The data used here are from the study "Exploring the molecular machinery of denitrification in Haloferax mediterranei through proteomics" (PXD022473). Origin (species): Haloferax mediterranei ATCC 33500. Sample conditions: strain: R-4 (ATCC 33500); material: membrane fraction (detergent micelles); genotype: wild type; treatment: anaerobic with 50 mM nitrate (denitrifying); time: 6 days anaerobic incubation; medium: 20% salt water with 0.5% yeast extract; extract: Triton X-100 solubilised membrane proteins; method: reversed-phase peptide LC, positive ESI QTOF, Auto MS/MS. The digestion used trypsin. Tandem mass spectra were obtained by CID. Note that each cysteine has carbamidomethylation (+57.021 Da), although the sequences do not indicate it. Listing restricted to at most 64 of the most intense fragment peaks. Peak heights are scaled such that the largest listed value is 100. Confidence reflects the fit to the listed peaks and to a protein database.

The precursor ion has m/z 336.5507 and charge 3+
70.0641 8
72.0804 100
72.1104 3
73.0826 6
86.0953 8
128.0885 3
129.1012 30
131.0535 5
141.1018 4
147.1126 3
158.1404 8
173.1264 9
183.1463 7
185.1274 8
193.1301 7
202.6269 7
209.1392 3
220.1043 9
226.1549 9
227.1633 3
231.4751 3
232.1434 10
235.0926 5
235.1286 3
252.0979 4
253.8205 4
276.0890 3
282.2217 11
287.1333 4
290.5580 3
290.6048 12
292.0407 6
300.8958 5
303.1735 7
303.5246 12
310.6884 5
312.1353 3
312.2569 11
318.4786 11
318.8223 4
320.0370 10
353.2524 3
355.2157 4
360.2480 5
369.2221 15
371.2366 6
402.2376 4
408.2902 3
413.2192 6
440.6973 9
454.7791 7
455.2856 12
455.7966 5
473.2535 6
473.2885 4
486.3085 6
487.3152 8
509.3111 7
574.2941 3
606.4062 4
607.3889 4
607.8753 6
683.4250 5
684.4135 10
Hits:
1. VPKPIAVQR: 90%
Modified residues: none
Chemical formula: C46H82N14O11
Precursor mass error: +1.5 ppm
Bond coverage: 5 of 8
Protein match: non-specific serine/threonine protein kinase (rio1, I3R0X6)
Location: 161-169
Organism: Haloferax mediterranei
Measured neutral mass: 1006.630 Da
Ion assignments: {"72.08": "imm V", "70.06": "imm P", "86.10": "imm L/I", "454.78": "y8²⁺", "303.17": "y2", "509.31": "int PIAVQ", "73.08": "imm V 13C", "683.43": "y6", "606.41": "b6", "473.29": "y4"}